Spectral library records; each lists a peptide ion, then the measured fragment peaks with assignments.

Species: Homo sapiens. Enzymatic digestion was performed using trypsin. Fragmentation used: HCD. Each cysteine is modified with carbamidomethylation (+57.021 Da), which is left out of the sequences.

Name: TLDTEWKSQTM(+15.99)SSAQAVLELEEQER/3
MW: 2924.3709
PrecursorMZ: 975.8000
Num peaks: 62
121.693 28
123.371 25
128.324 25
129.102 40
139.457 28
145.067 22
152.115 25
160.152 28
175.119 207 y1
187.144 223 a2
187.454 32
213.262 39
215.139 163 b2
231.847 29
236.622 36
304.160 53 y2
330.166 96 b3
389.183 74
431.211 78 b4
432.219 94 y3
447.253 47
448.250 50
542.247 92 b5-H2O
560.258 176 b5
561.258 301 y4
690.304 412 y5
691.329 59
712.827 48 b12++
746.334 81 b6
747.320 57
777.379 234
780.383 57
790.366 57
803.387 462 y6
823.883 59
855.432 219
855.917 219
856.395 172
857.424 75
866.438 484
868.420 170 y15++
868.924 199 y15++ iso1
869.411 72
874.422 61 b7
876.422 64
877.426 675
882.405 80 b16-H2O++
882.898 225 b16-NH3++
891.396 381 b16++
892.423 48
914.416 72 y7-H2O
932.432 745 y7
966.402 63
1045.514 999 y8
1047.493 66
1144.585 475 y9
1215.617 325 y10
1337.602 65 b11
1343.701 159
1356.608 76
2846.042 65
2947.311 61
Conf.: 0.99

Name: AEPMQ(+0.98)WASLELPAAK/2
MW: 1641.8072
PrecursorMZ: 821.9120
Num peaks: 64
120.082 34
129.103 52 y1-H2O
130.087 34 y1-NH3
141.103 28 int PA-CO
147.113 57 y1
153.103 171
155.082 45
159.092 25 W immonium
169.097 37 int PA
173.093 155 a2
201.087 128 b2
201.106 359 int PM-CO
218.150 92 y2
229.101 393 int PM
237.123 27
240.135 72 int PAA
246.127 33
261.092 65 int MQ(+0.98)
289.189 46 y3
298.143 99 b3
330.149 35
340.133 48 int EPM-H2O
353.181 36
358.144 708 int EPM
375.171 27
386.241 999 y4
429.181 68 b4
447.169 24 int MQ(+0.98)W
469.177 30
481.314 26
499.326 263 y5
500.231 28
516.228 106
544.224 206 int PMQ(+0.98)W
558.224 99 b5
569.275 40
587.267 63
615.261 201 int PMQ(+0.98)WA
628.367 228 y6
682.370 47
686.295 30
700.367 33
702.294 55 int PMQ(+0.98)WAS
712.871 86 y13-H2O++
716.316 32
721.872 774 y13++
726.297 28 b6-H2O
741.452 178 y7
744.306 69 b6
797.363 36
815.346 86 b7
828.484 677 y8
881.503 27 y9-H2O
899.522 655 y9
926.405 25
944.418 96
1039.495 25
1057.504 79
1085.602 645 y10
1196.629 49 y11-H2O
1214.646 473 y11
1345.686 126 y12
1442.739 135 y13
1444.734 33
Conf.: 0.99

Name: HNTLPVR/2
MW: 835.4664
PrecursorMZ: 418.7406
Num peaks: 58
110.072 999 H immonium
112.087 15 R-NH3 immonium
116.071 15
129.102 16
136.076 14
138.066 40
149.023 37
155.093 22
157.108 15 y1-H2O
158.092 35 y1-NH3
165.077 16
169.133 64 int PV-CO
175.119 240 y1
190.061 14
197.129 79 int PV
207.088 153
214.154 19
216.098 33 int NT
217.072 17
224.114 26 a2
234.098 14 b2-H2O
235.082 181 b2-NH3
252.109 316 b2
253.089 33
257.161 19 y2-NH3
291.120 49
296.147 16
311.172 13
311.208 26
317.135 17
353.157 29 b3
353.228 16 y3-H2O
354.213 268 y3-NH3
362.665 14
370.708 14
371.240 178 y3
401.224 25
409.735 91 parent-H2O++
410.229 106 parent-NH3++
421.220 16
422.213 16
448.228 29 b4-H2O
449.222 17
466.242 47 b4
467.298 21 y4-NH3
484.324 111 y4
514.187 14
541.349 31
567.362 69 y5-H2O
585.372 471 y5
655.391 22
664.379 15
665.370 19
681.404 78 y6-H2O
682.391 161 y6-NH3
699.414 799 y6
710.384 96
724.330 21
Conf.: 0.99

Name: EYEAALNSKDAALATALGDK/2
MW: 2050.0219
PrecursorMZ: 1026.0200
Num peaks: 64
101.072 288
102.056 359 a1
110.072 450
112.087 126
115.087 175
120.081 313
126.055 149
129.103 999 y1-H2O
130.087 258 y1-NH3
133.043 191
136.076 769 Y immonium
138.055 191
147.113 519 y1
155.082 236
157.134 125 int AL-CO
175.119 338
185.129 139 int AL
199.108 125
201.086 295 int EA
202.084 150 int NS
212.103 132
226.118 308
244.167 229
247.108 386
258.091 203
262.141 153 y2
265.118 570 a2
272.124 247 int EAA
275.101 463 b2-H2O
293.113 478 b2
295.141 157
319.161 614 y3
364.150 188 int YEA
386.150 376
404.146 457 b3-H2O
422.156 254 b3
432.246 437 y4
472.289 116
475.183 401 b4-H2O
486.305 121
493.193 201 b4
503.285 354 y5
546.218 223 b5-H2O
564.231 294 b5
604.332 356 y6
675.370 333 y7
683.341 145
700.363 122
788.451 178 y8
815.434 129 y17++
859.484 131 y9
895.463 165 b18++
930.521 128 y10
931.521 142 y10 iso1
1010.493 139
1017.500 127 parent-NH3++
1045.553 264 y11
1046.542 160
1081.537 148
1173.630 159
1194.606 151
1260.659 145
1374.732 263 y14
1375.716 134
Conf.: 0.99

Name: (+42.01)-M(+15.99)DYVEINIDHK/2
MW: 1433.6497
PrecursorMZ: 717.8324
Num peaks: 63
105.924 34
110.071 200 H immonium
110.376 35
117.345 34
120.130 43
126.055 144
129.102 85 y1-H2O
130.086 65 y1-NH3
136.075 269 Y immonium
147.113 107 y1
154.004 44
175.119 53
175.547 50
195.076 89
201.122 66
223.071 142
237.275 38
241.082 130 b2-CH4SO
252.490 39
253.089 55
263.069 79
284.172 398 y2
287.069 801 b2-H2O
305.080 231 b2
376.127 50
399.198 235 y3
404.146 109 b3-CH4SO
422.137 76
426.130 110
440.147 484 a3
445.446 37
450.132 160 b3-H2O
456.245 51 int VEIN
468.143 540 b3
476.221 136
478.667 44
512.283 70 y4
521.215 90
539.218 107 a4
567.206 113 b4
579.552 39
589.312 82
626.324 337 y5
689.929 33
696.250 130 b5
708.810 97
732.367 55
739.407 311 y6
740.425 57
845.446 163
847.437 65
850.438 157 y7-H2O
868.449 999 y7
910.449 87
950.493 49 y8-NH3
958.535 75
967.516 649 y8
987.286 41
1009.530 62
1130.582 328 y9
1245.613 217 y10
1329.071 42
1361.189 43
Conf.: 0.99